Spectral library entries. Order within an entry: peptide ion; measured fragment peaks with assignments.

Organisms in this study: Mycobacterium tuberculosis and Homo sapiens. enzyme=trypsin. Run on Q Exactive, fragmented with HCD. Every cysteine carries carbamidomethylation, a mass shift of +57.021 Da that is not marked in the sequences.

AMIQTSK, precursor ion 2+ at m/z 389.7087
101.071: 0.08 (imm. Q) / 102.055: 0.02 / 104.053: 0.08 (imm. M) / 105.066: 0.03 / 115.050: 0.02 /
115.086: 0.03 / 116.070: 0.03 / 120.080: 0.04 / 125.071: 0.02 / 127.086: 1.00 /
129.065: 0.03 / 129.102: 0.36 (y1-18) / 130.086: 0.15 (y1-17) / 131.081: 0.02 / 131.117: 0.05 /
136.075: 0.17 / 143.081: 0.03 / 143.117: 0.02 / 147.112: 0.24 (y1) / 149.045: 0.02 /
155.081: 0.04 / 157.133: 0.03 / 158.092: 0.05 / 159.058: 0.02 / 167.055: 0.19 /
169.034: 0.03 / 171.076: 0.03 / 172.115: 0.03 / 173.128: 0.07 / 175.089: 0.49 (a2) /
175.118: 0.24 / 187.053: 0.11 / 197.127: 0.03 / 198.087: 0.02 / 201.123: 0.05 /
203.084: 0.12 (b2) / 207.112: 0.03 / 212.102: 0.05 / 215.048: 0.06 / 215.138: 0.03 /
216.097: 0.02 / 216.134: 0.06 (y2-18) / 217.136: 0.09 / 223.063: 0.32 / 225.042: 0.38 /
225.122: 0.06 / 226.043: 0.06 / 226.081: 0.02 / 227.021: 0.05 / 230.114: 0.04 /
232.074: 0.04 / 234.144: 0.18 (y2) / 242.149: 0.18 / 247.107: 0.02 / 252.644: 0.02 /
275.158: 0.02 / 275.207: 0.03 / 284.639: 0.10 / 285.008: 0.02 / 286.149: 0.04 /
292.164: 0.03 / 294.145: 0.03 / 299.061: 0.34 / 299.170: 0.02 / 304.161: 0.09 /
313.150: 0.02 / 317.145: 0.02 (internal QTS) / 317.181: 0.04 (y3-18) / 322.140: 0.02 / 325.185: 0.03 (internal IQT-18) /
329.243: 0.04 / 335.191: 0.32 (y3) / 343.105: 0.03 / 343.197: 0.05 (internal IQT) / 356.071: 0.03 /
373.188: 0.02 (internal MIQ) / 382.174: 0.02 / 416.260: 0.02 / 417.244: 0.11 / 427.230: 0.04 /
428.213: 0.04 / 432.219: 0.02 / 435.234: 0.02 / 438.271: 0.03 / 445.239: 0.12 (y4-18) /
446.224: 0.18 (y4-17) / 463.252: 0.13 (y4) / 527.294: 0.02 / 528.276: 0.09 / 541.301: 0.03 /
545.303: 0.11 / 549.301: 0.03 / 558.323: 0.05 (y5-18) / 576.334: 0.40 (y5) / 616.333: 0.02 /
620.314: 0.02 / 632.336: 0.08 / 642.319: 0.09 / 663.335: 0.02 / 707.374: 0.06 (y6)
Certainty: very strong

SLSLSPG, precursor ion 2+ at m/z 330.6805
100.076: 0.08 / 101.060: 0.08 / 109.065: 0.05 / 109.101: 0.09 / 111.044: 0.05 /
111.080: 0.11 / 120.081: 0.06 / 121.101: 0.10 / 123.080: 0.38 / 124.112: 0.05 /
125.719: 0.09 / 125.728: 0.07 / 126.077: 0.20 / 127.112: 0.05 / 131.160: 0.04 /
132.088: 0.05 / 137.096: 0.10 / 138.077: 0.08 / 141.090: 0.07 / 149.012: 0.07 /
149.022: 0.40 / 159.075: 0.07 / 167.033: 0.05 / 171.149: 0.07 / 173.091: 0.90 (y2) /
173.128: 1.00 (a2) / 175.119: 0.15 / 179.106: 0.06 / 185.164: 0.32 / 189.043: 0.18 /
198.109: 0.28 / 201.123: 0.42 (b2) / 205.037: 0.07 / 229.073: 0.11 / 243.133: 0.08 /
260.124: 0.05 (y3) / 270.143: 0.35 (b3-18) / 288.155: 0.19 (b3) / 290.850: 0.05 / 312.910: 0.30 /
343.159: 0.06 / 443.749: 0.06 / 502.850: 0.05 / 502.918: 0.11 / 545.337: 0.12 /
563.856: 0.05 / 657.651: 0.06
Certainty: strong